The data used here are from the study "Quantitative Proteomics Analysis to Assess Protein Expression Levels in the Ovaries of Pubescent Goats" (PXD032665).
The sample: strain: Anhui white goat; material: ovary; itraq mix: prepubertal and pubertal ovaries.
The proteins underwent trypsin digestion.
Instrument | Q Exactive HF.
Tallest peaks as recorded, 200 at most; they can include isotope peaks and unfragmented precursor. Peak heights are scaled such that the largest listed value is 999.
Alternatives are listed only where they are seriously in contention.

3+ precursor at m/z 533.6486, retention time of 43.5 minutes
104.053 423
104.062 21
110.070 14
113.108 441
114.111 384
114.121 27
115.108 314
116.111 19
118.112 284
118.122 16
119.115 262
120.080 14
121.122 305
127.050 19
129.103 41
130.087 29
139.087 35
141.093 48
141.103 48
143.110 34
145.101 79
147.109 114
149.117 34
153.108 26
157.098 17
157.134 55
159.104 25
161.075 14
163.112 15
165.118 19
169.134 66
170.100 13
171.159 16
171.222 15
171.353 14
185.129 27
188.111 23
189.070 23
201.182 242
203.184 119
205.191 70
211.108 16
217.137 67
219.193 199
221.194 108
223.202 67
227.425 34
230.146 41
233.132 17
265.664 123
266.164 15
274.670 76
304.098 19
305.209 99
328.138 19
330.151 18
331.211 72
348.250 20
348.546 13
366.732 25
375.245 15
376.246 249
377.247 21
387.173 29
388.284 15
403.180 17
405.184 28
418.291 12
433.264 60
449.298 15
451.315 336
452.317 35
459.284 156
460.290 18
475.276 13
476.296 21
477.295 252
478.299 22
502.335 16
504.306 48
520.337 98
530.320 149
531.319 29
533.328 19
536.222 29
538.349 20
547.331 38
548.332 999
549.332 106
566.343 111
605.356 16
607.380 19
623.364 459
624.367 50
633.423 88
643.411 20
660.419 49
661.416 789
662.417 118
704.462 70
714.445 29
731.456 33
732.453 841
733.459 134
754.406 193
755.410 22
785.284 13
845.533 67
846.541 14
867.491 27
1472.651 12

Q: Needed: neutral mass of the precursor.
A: The value is 1597.924 Da, the product of (m/z − 1.00728) and 3.

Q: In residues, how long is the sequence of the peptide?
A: It has 10 residues.

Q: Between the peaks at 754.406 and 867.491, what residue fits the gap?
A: A residue mass of 113.084, that of leucine or isoleucine (L/I), matches the observed gap of 113.085.

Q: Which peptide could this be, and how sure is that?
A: [+304.2054]-ATALAIMGDK[+304.2054]
Assignment confidence: near certain, 99%

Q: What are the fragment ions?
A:
imm. M: 104.053
tag reporter: 113.108
tag reporter: 114.111
tag reporter: 114.121
tag reporter: 115.108
tag reporter: 116.111
tag reporter: 118.112
tag reporter: 118.122
tag reporter: 119.115
tag reporter: 121.122
internal-AL-CO: 157.134
internal-MG-CO: 161.075
internal-AL: 185.129
internal-MG: 189.070
y2-H2O^2: 274.670
internal-MGD: 304.098
cleaved tag: 305.209
a1: 348.250
b1: 376.246
b1 iso1: 377.247
a2: 449.298
y1: 451.315
y1 iso1: 452.317
b2-H2O: 459.284
b2-H2O iso1: 460.290
b2: 477.295
b2 iso1: 478.299
a3: 520.337
b3-H2O: 530.320
b3-H2O iso1: 531.319
b3: 548.332
b3 iso1: 549.332
y2: 566.343
y3-H2O: 605.356
y3: 623.364
y3 iso1: 624.367
a4: 633.423
b4-H2O: 643.411
b4: 661.416
b4 iso1: 662.417
a5: 704.462
b5-H2O: 714.445
b5: 732.453
b5 iso1: 733.459
y4: 754.406
y4 iso1: 755.410
b6: 845.533
b6 iso1: 846.541
y5: 867.491

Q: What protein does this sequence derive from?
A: Prolow-density lipoprotein receptor-related protein 1 (LRP1, A0A452FZB2), residues 1783 to 1792; the same sequence is also encoded elsewhere (other genes: 1).